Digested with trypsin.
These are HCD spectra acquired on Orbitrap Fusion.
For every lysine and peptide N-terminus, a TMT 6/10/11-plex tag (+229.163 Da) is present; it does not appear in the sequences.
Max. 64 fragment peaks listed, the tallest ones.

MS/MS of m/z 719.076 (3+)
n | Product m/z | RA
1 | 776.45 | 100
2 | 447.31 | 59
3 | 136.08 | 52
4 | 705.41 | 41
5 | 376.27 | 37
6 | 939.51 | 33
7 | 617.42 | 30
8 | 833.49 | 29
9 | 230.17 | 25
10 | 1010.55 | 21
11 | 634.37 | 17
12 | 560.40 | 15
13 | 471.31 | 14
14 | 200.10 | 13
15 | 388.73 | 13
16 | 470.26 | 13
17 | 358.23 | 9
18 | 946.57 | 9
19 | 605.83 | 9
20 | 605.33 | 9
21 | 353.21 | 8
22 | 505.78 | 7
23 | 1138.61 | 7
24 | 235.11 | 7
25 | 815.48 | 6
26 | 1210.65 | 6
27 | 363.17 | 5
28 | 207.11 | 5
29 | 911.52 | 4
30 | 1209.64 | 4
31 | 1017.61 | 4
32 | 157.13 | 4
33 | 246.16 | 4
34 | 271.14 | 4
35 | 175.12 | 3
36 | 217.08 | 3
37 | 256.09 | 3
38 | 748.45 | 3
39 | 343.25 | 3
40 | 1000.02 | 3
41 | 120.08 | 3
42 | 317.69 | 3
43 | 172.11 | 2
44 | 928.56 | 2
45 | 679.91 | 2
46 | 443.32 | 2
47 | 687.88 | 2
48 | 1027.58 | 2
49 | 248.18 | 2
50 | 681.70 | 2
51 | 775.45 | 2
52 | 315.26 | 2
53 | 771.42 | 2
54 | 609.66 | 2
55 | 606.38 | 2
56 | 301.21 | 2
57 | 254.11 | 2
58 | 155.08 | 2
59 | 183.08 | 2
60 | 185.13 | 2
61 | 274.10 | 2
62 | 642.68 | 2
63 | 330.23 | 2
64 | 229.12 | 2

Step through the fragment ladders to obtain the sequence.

Charge 3+ and m/z 719.076 put the neutral mass of the precursor at 2154.206 Da.

y series | from C-terminus | start H2O + H+ (19.018):
y1 376.27: +357.25 = K(+229.16)
y2 447.31: +71.04 = A
y3 560.40: +113.09 = L/I
y4 617.42: +57.02 = G
y6 833.49: +216.07 = tentatively D + T, or E + S, order unknown
y7 946.57: +113.08 = L/I
y8 1017.61: +71.04 = A
Between the last y ion and the whole peptide (MH+): 1137.60 = a stretch that the mass alone does not identify

b ladder (N-terminus first), start = proton (1.007):
b1 358.23: +357.22 = Q with the terminal +229.16
b2 471.31: +113.08 = L/I
b3 634.37: +163.06 = Y
b4 705.41: +71.04 = A
b5 776.45: +71.04 = A
b6 939.51: +163.06 = Y
b7 1010.55: +71.04 = A
b8 1138.61: +128.06 = Q
b9 1209.64: +71.03 = A

Reading, N- to C-terminus: QLYAAYAQAL{216.07}GLAK (unresolved stretches are given as masses). L = Leu or Ile.

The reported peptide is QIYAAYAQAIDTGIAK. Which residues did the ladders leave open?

216.07 Da is DT, whose residues add up to 216.075.
Total: 2154.209 Da calculated, 2154.206 Da from the precursor.

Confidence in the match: 99%
Interpreted peaks: imm(Y) 136.08, int(AI-CO) 157.13, int(AQ-CO) 172.11, int(AI) 185.13, int(AQ) 200.10, int(YA-CO) 207.11, int(DT) 217.08, int(ID) 229.12, whole tag 230.17, int(YA) 235.11, int(DTG-H2O) 256.09, int(AQA) 271.14, int(DTG) 274.10, a1 330.23, b1 358.23, int(YAQ) 363.17, y1 376.27, a2 443.32, y2 447.31, b2 471.31, y3 560.40, a3 606.38, y4 617.42, b3 634.37, b4 705.41, a5 748.45, b5 776.45, y6-H2O 815.48, y6 833.49, a6 911.52, y7-H2O 928.56, b6 939.51, y7 946.57, b7 1010.55, y8 1017.61, b8 1138.61, b9 1209.64, b9 M+1 1210.65